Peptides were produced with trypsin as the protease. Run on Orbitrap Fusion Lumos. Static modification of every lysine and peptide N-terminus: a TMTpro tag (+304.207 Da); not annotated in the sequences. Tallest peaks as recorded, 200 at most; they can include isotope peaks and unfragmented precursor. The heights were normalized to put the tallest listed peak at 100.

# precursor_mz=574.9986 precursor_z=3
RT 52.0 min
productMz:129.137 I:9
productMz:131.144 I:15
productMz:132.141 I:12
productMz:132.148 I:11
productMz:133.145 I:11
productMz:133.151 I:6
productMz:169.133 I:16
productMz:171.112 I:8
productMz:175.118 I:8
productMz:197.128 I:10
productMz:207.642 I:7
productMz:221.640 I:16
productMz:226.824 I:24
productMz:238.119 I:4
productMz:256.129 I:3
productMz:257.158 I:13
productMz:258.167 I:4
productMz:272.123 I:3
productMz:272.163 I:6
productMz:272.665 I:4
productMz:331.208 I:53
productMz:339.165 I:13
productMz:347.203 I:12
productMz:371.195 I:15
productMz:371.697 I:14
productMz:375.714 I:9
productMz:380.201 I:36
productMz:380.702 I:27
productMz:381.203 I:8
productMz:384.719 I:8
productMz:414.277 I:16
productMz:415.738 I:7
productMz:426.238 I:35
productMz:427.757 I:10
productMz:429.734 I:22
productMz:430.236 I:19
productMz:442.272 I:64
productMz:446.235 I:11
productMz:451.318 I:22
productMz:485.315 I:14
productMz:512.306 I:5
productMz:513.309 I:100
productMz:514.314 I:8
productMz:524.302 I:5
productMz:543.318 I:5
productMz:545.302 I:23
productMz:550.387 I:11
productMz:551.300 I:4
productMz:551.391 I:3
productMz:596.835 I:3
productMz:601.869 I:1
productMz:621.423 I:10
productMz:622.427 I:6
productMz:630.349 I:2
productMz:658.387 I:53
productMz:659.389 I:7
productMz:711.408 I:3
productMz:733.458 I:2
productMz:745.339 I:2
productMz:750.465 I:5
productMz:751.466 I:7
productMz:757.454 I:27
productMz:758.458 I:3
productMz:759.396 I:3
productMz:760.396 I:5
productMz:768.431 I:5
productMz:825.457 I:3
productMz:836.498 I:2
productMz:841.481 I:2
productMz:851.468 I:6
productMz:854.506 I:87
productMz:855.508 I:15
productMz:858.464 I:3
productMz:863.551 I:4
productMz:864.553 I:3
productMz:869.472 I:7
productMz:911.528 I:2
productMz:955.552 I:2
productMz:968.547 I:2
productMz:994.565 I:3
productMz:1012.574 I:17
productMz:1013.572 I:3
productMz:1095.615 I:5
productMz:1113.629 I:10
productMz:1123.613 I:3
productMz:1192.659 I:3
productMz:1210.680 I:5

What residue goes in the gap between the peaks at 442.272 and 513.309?
Taking the difference yields 71.037, in agreement with alanine (A), residue mass 71.037.

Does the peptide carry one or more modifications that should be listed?
No, there is none to report.

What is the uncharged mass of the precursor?
1721.974 Da. Working: subtract the proton mass 1.00728 from the m/z, then multiply by 3.

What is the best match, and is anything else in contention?
#1 HAPTGTPVLVDGVR, probability 0.99

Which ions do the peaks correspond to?
513.309: b2
854.506: y8
442.272: b1
658.387: y6
331.208: y3
426.238: b6-H2O++
757.454: y7
545.302: y5
1012.574: y10
414.277: a1
169.133: internal-PV-CO
221.640: b1++
131.144: reporter
855.508: y8 13C
485.315: a2
257.158: b2++
347.203: b4-H2O++
132.141: reporter
133.145: reporter
446.235: y4
132.148: reporter
197.128: internal-PV
1113.629: y11
427.757: y8++
129.137: reporter
375.714: b5-H2O++
175.118: y1
384.719: b5++
514.314: b2 13C
869.472: b6
659.389: y6 13C
133.151: reporter
851.468: b6-H2O
768.431: b5
1210.680: y12
524.302: b8-H2O++
1095.615: y11-H2O
238.119: internal-PTG-H2O
1192.659: y12-H2O
758.458: y7 13C
1013.572: y10 13C
994.565: y10-H2O
596.835: y12-H2O++
256.129: internal-PTG
711.408: b4
272.123: internal-VDG
955.552: y9
841.481: a6
836.498: y8-H2O

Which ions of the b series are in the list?
b1, b2, b4, b5 and b6.

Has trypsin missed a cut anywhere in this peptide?
No missed cleavages.

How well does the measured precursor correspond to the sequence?
Using the theoretical m/z of 574.9989, one obtains an error of -0.5 ppm.

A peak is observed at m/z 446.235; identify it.
That's y4 at m/z 446.235, in other words the last 4 residues (DGVR), charge 1+.